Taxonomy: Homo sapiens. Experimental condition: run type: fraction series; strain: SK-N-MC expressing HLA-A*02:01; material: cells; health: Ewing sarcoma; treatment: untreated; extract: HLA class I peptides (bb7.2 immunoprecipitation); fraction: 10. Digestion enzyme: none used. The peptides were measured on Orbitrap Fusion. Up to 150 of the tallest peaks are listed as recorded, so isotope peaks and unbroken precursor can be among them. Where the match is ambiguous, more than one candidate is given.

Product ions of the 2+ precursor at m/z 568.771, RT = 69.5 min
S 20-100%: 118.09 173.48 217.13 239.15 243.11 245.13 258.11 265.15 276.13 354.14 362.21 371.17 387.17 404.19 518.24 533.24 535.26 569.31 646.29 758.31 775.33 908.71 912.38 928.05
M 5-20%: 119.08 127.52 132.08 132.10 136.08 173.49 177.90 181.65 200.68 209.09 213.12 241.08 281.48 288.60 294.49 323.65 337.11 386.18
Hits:
* NQQFQEPFV: 99%
PTMs: none; Calculated mass: 1135.5298 Da; Explained intensity: 42%; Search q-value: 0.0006; From protein: COP9 signalosome complex subunit 5 (COPS5, Q92905); Measured neutral mass: 1135.527 Da
Annotation: y1 (118.09), b2 (243.11), y2 (265.15), b3-NH3 (354.14), y3 (362.21), b3 (371.17), int(QQF) (404.19), b4 (518.24), int(QFQE) (533.24), b5 (646.29), b6-NH3 (758.31), b6 (775.33)